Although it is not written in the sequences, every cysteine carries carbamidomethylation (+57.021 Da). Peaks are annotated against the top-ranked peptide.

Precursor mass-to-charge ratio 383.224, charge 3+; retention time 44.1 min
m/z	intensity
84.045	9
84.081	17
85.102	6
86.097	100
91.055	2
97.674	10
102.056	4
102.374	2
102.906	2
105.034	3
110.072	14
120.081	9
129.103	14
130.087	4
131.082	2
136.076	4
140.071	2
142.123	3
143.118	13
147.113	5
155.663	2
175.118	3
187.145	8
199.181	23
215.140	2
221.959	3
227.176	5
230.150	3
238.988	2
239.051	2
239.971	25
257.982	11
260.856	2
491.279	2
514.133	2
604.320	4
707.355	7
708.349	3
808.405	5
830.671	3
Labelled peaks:
147.113	y1 +K
491.279	y4 +TKD
707.355	y6 +SE
808.405	y7 +T
227.176	b2 +LL
129.103	y1-H2O
130.087	y1-NH3
199.181	a2
187.145	int. LT-CO
215.140	int. LT
230.150	int. TK
84.045	imm(E-H2O)
84.081	imm(K-NH3)
86.097	imm(L/I)
102.056	imm(E)
Proposed peptide: LLLTSETKDK
Confidence: 99%
Other candidates: n/a
Calculated monoisotopic mass: 1146.6496 Da; Matched intensity: 60%; Backbone bonds with an ion: 5 of 9; Source protein: Uncharacterized protein (LtaPh_0304900, A0A640KCT2); Species: Leishmania tarentolae

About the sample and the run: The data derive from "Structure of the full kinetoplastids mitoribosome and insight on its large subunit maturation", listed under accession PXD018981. Organisms in this study: Leishmania tarentolae and Trypanosoma cruzi cruzi. Protein digestion was performed with trypsin. Instrument: Q Exactive; fragmentation: HCD.